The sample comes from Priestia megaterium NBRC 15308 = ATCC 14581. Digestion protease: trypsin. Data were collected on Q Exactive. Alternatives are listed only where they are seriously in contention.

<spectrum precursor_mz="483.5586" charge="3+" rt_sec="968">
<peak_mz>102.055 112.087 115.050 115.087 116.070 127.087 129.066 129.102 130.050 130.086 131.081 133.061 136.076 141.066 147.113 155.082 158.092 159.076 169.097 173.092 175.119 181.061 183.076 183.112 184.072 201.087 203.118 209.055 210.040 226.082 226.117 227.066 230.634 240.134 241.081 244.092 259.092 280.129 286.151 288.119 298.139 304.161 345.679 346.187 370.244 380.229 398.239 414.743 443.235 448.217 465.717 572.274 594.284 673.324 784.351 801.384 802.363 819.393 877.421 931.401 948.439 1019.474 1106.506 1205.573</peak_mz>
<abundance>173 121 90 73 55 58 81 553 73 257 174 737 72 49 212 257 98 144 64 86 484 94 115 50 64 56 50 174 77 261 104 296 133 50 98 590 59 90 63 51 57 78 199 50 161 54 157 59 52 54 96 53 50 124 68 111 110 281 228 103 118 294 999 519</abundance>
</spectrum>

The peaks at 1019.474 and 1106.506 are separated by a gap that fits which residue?
The difference is 87.032, which corresponds to serine (S), residue mass 87.032.

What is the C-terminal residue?
Arginine, symbol R.

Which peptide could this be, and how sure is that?
DQVSAEETERER
Estimated confidence: 99%

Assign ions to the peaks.
imm E 102.055; imm R-NH3 112.087; int SA-CO 131.081; int SA-H2O 141.066; y1-NH3+ 158.092; int SA 159.076; int AE-CO 173.092; y1+ 175.119; int AE-H2O 183.076; int AE 201.087; b2-H2O+ 226.082; b2-NH3+ 227.066; y3++ 230.634; int EE-H2O 241.081; b2+ 244.092; int EE 259.092; y2-H2O+ 286.151; int SAE 288.119; y2+ 304.161; y5++ 345.679; y3-NH3+ 443.235; y7-H2O++ 465.717; y4-NH3+ 572.274; y10-H2O++ 594.284; y5-NH3+ 673.324; y6-H2O+ 801.384; y6-NH3+ 802.363; y6+ 819.393; y7-NH3+ 931.401; y7+ 948.439; y8+ 1019.474; y9+ 1106.506; y10+ 1205.573